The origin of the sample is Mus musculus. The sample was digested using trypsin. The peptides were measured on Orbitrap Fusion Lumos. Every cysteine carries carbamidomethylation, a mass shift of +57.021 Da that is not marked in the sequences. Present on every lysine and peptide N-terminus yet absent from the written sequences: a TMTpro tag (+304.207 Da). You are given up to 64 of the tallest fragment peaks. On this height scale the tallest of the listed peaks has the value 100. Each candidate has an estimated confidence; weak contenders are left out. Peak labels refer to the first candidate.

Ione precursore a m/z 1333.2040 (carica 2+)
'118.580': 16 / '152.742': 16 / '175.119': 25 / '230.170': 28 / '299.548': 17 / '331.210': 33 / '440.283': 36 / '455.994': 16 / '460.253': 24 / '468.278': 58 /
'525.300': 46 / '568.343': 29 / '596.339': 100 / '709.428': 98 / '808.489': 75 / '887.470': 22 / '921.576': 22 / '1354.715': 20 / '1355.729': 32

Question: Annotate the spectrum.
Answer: [(175.119, "y1 +R"), (331.210, "y3 +VG"), (460.253, "y4 +E"), (887.470, "y8"), (468.278, "b1 +Y"), (525.300, "b2 +G"), (596.339, "b3 +A"), (709.428, "b4 +L"), (808.489, "b5 +V"), (921.576, "b6 +I"), (440.283, "a1"), (568.343, "a3")]

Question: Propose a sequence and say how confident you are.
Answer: YGALVICETPEQIANLEEVGR [secure, 99%]

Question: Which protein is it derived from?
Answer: Elongation factor Ts, mitochondrial (Tsfm, Q9CZR8), residues 233 to 253.

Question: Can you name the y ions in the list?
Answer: y1, y3, y4 and y8.

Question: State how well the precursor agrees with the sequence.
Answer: The error is +6.8 ppm relative to the theoretical m/z of 1333.1950.

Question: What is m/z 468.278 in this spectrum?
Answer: Assignment for m/z 468.278: b1, i.e. the first residue (Y), charge 1+.